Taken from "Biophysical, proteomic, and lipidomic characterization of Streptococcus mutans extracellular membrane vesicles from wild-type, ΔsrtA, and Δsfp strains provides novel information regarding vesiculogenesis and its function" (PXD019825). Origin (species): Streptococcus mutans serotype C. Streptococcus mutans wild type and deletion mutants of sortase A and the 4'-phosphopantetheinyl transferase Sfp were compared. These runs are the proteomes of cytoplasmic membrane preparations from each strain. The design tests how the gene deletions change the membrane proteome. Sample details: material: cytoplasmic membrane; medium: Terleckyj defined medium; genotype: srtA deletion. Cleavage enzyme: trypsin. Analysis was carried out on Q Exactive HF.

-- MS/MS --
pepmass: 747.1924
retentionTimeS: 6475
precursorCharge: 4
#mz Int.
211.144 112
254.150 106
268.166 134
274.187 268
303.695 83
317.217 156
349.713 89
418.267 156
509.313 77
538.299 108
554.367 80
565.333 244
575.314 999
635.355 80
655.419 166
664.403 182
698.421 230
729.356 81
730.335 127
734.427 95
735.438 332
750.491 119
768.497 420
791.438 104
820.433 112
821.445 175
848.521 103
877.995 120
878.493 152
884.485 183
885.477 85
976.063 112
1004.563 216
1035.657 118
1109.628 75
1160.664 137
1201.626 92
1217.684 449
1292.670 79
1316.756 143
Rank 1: IKNVVTLPLGPVISTHVGPNTLAVFTIGK - firm
Modifications: none
Calculated mass: 2984.7427 Da
Error: -0.7 ppm
Species: Streptococcus mutans
Order not fixed by the main ion series: I1-V5, P8-L9, P11-V12, S14-H16, P19-T21, I27-K29
Labelled peaks:
int. LP	211.144
int. GPV	254.150
int. PLG	268.166
y3	317.217
y4	418.267
b5	554.367
y5	565.333
int. PVISTH	635.355
b6	655.419
y6	664.403
y7	735.438
b7-H2O	750.491
b7	768.497
y16^2+	821.445
y8	848.521
y17^2+	877.995
y17^2+ iso1	878.493
y19^2+	976.063
y20^2+	1004.563
b10	1035.657
y22^2+	1109.628
y11	1160.664
y12	1217.684
y13	1316.756